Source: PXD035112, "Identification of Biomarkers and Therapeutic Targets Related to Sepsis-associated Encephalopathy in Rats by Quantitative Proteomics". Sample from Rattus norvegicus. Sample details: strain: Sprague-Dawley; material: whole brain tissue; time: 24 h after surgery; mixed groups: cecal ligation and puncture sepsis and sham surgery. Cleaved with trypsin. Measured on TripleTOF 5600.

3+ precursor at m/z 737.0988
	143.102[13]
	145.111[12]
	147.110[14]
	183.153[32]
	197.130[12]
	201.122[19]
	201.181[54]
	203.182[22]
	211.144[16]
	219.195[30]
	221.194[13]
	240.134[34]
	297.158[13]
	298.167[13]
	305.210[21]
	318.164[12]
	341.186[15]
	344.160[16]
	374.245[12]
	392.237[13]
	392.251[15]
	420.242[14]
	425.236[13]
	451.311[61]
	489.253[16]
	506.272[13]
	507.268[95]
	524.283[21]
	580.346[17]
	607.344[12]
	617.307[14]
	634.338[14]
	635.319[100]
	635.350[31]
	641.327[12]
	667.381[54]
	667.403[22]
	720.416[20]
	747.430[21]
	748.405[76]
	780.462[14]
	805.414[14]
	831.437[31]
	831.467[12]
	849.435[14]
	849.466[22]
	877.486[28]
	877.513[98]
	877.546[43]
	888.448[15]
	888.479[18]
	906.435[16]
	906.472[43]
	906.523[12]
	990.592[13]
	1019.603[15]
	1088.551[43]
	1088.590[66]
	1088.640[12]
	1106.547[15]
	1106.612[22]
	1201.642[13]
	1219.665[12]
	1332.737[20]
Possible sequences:
1. [iTRAQ8plex]-SDQLTGLSLLPLSEK[iTRAQ8plex] (high, 99%)
PTMs: an iTRAQ 8-plex tag on the N-terminus and an iTRAQ 8-plex tag on K15
Chemical formula: C84[13C]14H169N23[15N]2O31
Calculated monoisotopic mass: 2208.2827 Da
Error: -3.7 ppm
Share of listed intensity explained: 54%
Bonds covered: 13 of 14
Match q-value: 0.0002
Neutral mass: 2208.275 Da
Order not shown by the fragments: L7-S8
Peak assignments:
	143.102[13] [none]
	145.111[12] [none]
	147.110[14] [none]
	183.153[32] [none]
	197.130[12] [none]
	201.122[19] [int LS]
	201.181[54] [none]
	203.182[22] [none]
	211.144[16] [int LP]
	219.195[30] [none]
	221.194[13] [none]
	240.134[34] [none]
	297.158[13] [none]
	298.167[13] [none]
	305.210[21] [tag ion]
	318.164[12] [none]
	341.186[15] [none]
	344.160[16] [none]
	374.245[12] [none]
	392.237[13] [none]
	392.251[15] [b1]
	420.242[14] [none]
	425.236[13] [none]
	451.311[61] [y1]
	489.253[16] [b2-H2O]
	506.272[13] [none]
	507.268[95] [b2]
	524.283[21] [none]
	580.346[17] [y2]
	607.344[12] [a3]
	617.307[14] [b3-H2O]
	634.338[14] [none]
	635.319[100] [b3]
	635.350[31] [none]
	641.327[12] [none]
	667.381[54] [none]
	667.403[22] [y3]
	720.416[20] [a4]
	747.430[21] [none]
	748.405[76] [b4]
	780.462[14] [y4]
	805.414[14] [none]
	831.437[31] [b5-H2O]
	831.467[12] [none]
	849.435[14] [none]
	849.466[22] [b5]
	877.486[28] [none]
	877.513[98] [y5]
	877.546[43] [none]
	888.448[15] [none]
	888.479[18] [b6-H2O]
	906.435[16] [none]
	906.472[43] [b6]
	906.523[12] [none]
	990.592[13] [y6]
	1019.603[15] [none]
	1088.551[43] [none]
	1088.590[66] [b8-H2O]
	1088.640[12] [none]
	1106.547[15] [none]
	1106.612[22] [b8]
	1201.642[13] [b9-H2O]
	1219.665[12] [b9]
	1332.737[20] [b10]